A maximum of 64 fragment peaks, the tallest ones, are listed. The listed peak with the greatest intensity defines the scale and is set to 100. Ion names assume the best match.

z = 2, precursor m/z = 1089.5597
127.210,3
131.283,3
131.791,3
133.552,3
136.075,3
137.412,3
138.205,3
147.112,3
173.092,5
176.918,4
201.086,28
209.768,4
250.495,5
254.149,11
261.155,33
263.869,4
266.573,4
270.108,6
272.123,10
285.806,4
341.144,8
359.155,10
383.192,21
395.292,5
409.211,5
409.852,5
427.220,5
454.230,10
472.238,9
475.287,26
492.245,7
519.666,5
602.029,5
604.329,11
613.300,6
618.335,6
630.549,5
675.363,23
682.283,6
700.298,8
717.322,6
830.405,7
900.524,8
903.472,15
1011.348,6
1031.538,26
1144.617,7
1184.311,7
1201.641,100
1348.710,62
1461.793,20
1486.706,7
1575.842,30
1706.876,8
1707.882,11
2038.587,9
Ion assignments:
* 147.112 = y1 +K
* 261.155 = y2 +N
* 475.287 = y4 +TI
* 604.329 = y5 +E
* 675.363 = y6 +A
* 903.472 = y8 +DI
* 1031.538 = y9 +Q
* 1144.617 = y10 +L
* 1201.641 = y11 +G
* 1348.710 = y12 +F
* 1461.793 = y13 +L
* 1575.842 = y14 +N
* 1706.876 = y15 +M
* 201.086 = b2 +AE
* 272.123 = b3 +A
* 359.155 = b4 +S
* 472.238 = b5 +L
* 717.322 = b7 +MN
* 830.405 = b8 +L
* 341.144 = b4-H2O
* 454.230 = b5-H2O
* 700.298 = b7-NH3
* 173.092 = a2
* 1707.882 = y15 13C
Candidates, best first:
* AEASLMNLFGLQDIAETINK - secure, 99%
Mods: none
Molecular formula: C95H156N24O32S
Monoisotopic mass: 2177.1038 Da
Error: +0.5 ppm
Bonds covered: 16 of 19
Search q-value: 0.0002
Protein's organism: Candidatus Thiodictyon
Residues the ladder does not order: A1-E2, D13-I14, T17-I18

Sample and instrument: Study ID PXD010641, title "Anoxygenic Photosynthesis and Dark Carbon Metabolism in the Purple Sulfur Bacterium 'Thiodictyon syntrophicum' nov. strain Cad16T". The sample derives from Candidatus Thiodictyon syntrophicum str. Cad16. Conditions of this sample: strain: Cad16T; genome: GCA_002813775.1; material: cells from in situ dialysis bag culture; medium: autotrophic Pfennig's medium II; setting: Lake Cadagno chemocline, in situ. The peptides come from proteins digested with trypsin. Spectra from Q Exactive, fragmentation method HCD.